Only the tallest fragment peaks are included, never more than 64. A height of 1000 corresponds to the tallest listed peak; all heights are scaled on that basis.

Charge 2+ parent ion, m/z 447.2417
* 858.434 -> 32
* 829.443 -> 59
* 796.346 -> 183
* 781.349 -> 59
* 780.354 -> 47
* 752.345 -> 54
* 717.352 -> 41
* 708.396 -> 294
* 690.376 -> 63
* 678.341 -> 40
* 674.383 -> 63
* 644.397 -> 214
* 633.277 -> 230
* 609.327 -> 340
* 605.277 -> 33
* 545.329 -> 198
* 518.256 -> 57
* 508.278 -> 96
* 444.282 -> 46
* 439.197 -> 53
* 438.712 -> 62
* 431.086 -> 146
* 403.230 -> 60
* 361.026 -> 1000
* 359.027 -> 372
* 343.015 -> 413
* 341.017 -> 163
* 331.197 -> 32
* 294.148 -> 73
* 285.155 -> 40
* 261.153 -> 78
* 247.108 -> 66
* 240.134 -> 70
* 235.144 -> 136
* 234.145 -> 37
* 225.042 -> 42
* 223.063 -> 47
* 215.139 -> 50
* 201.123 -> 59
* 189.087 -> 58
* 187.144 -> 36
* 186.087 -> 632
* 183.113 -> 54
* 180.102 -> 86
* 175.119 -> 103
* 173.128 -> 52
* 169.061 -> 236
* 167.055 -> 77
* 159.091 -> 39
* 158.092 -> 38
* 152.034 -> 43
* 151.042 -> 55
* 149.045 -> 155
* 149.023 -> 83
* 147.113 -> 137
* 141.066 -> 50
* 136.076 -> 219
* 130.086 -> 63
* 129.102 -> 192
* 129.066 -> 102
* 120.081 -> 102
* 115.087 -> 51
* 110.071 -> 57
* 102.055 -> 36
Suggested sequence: GQVTLTM(ox)K
ID confidence: 0.99
Alternative assignments: n/a
Cleavages seen: 5 of 7 | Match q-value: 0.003
Matched peaks:
* 186.087 = b2
* 609.327 = y5
* 708.396 = y6
* 169.061 = b2-17
* 644.397 = y6-64
* 545.329 = y5-64
* 129.102 = y1-18
* 147.113 = y1
* 508.278 = y4
* 294.148 = y2
* 130.086 = y1-17
* 444.282 = y4-64
* 285.155 = b3
* 158.092 = a2
* 331.197 = y3-64

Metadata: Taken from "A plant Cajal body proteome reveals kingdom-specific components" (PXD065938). In terms of species, the sample is from Nicotiana benthamiana. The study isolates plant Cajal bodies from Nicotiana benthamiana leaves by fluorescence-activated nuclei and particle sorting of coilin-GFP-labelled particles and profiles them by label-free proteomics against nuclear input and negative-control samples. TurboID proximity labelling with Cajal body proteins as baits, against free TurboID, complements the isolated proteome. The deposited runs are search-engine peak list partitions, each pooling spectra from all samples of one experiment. Experimental condition: material: leaf nuclear fractions and isolated Cajal bodies; extract: fluorescence-activated sorted nuclei and particles, crosslink reversed; method: label-free, Orbitrap Exploris 480, top20 HCD; pooled peak list. The protease here was trypsin. Multiply charged fragments may be listed at their singly charged m/z, since the data were charge-deconvoluted.